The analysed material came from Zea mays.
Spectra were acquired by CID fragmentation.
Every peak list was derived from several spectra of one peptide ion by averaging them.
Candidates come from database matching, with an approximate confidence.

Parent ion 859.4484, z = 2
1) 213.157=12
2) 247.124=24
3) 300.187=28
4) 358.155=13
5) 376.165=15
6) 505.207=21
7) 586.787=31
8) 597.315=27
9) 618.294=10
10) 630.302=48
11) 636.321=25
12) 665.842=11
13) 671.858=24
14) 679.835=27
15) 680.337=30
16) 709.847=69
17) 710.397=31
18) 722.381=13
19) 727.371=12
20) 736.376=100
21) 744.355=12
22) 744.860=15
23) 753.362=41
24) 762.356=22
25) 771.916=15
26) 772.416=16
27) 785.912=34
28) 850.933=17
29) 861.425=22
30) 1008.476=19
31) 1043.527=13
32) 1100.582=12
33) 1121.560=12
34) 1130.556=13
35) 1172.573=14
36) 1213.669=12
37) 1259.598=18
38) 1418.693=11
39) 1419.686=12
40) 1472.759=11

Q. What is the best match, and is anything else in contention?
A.
1) VLSPAEIKDFLEEVE | high, 99%

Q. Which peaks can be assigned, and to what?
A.
247.12 y2 +VE
376.17 y3 +E
505.21 y4 +E
618.29 y5 +L
1008.48 y8 +KDF
1121.56 y9 +I
1418.69 y12 +PAE
709.85 y12++
753.36 y13++ +S
213.16 b2 +VL
300.19 b3 +S
597.32 b6 +PAE
710.40 b7 +I
1100.58 b10 +KDF
1213.67 b11 +L
671.86 b12++ +E
736.38 b13++ +E
785.91 b14++ +V
358.16 y3-H2O
744.36 y13-H2O++
727.37 b13-H2O++
850.93 parent-NH3++
744.86 y13-H2O++ M+1
1419.69 y12 M+1

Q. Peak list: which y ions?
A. y2, y3, y4, y5, y8, y9, y12 and y13.

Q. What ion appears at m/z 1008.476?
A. m/z 1008.476 is y8: the last 8 residues (KDFLEEVE), charge 1+.